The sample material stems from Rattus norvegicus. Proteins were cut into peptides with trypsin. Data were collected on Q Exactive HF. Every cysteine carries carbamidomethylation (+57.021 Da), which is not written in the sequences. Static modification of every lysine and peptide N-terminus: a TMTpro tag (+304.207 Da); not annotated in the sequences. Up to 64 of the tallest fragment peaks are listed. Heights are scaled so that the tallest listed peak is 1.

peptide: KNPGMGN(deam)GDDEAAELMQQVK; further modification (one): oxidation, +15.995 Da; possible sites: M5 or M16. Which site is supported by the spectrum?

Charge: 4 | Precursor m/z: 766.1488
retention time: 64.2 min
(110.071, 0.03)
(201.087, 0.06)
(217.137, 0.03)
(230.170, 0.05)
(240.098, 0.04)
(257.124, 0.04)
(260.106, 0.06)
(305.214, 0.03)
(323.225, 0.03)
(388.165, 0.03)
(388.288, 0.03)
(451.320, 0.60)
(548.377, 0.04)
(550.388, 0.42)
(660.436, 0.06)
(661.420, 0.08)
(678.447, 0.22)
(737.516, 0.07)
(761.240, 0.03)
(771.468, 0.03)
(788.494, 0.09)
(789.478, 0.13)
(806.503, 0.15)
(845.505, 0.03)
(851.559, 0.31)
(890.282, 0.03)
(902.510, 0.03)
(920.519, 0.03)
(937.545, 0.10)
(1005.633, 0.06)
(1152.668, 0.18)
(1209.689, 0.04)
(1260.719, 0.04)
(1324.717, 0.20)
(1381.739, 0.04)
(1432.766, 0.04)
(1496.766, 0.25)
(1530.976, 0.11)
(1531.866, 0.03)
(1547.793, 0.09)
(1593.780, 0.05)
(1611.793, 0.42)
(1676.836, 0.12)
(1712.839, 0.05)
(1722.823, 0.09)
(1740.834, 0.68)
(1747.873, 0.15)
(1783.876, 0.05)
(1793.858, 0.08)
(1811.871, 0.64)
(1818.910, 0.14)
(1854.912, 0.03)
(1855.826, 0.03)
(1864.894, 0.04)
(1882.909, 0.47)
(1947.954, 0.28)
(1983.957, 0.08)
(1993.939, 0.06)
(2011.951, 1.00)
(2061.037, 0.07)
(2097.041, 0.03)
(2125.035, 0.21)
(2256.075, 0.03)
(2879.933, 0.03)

M5 is the modified position, so the peptide reads KNPGM(ox)GN(deam)GDDEAAELMQQVK. Agreement with b11 at 1740.834, b12 at 1811.871 and b14 at 2011.951 is found for M5 but not for M16.

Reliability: highly likely
Not ruled out: KNP(ox)GMGN(deam)GDDEAAELMQQVK - less likely
Peak identities, taking the likeliest candidate:
int EA: 201.087
int QQ: 257.124
int MQ: 260.106
whole tag: 305.214
int MQQ: 388.165
y1: 451.320
y2: 550.388
y3-H2O: 660.436
y3-NH3: 661.420
y3: 678.447
b1: 737.516
y4-H2O: 788.494
y4-NH3: 789.478
y4: 806.503
b2: 851.559
y5-NH3: 920.519
y5: 937.545
b4: 1005.633
b5: 1152.668
b6: 1209.689
b7-CH4SO: 1260.719
b7: 1324.717
b8: 1381.739
y10-H2O: 1432.766
b9: 1496.766
y11-H2O: 1547.793
b10-H2O: 1593.780
b10: 1611.793
b11-CH4SO: 1676.836
a11: 1712.839
b11-H2O: 1722.823
b11: 1740.834
b12-CH4SO: 1747.873
a12: 1783.876
b12-H2O: 1793.858
b12: 1811.871
b13-CH4SO: 1818.910
a13: 1854.912
b13-H2O: 1864.894
b13: 1882.909
b14-CH4SO: 1947.954
a14: 1983.957
b14-H2O: 1993.939
b14: 2011.951
b15-CH4SO: 2061.037
a15: 2097.041
b15: 2125.035
b16: 2256.075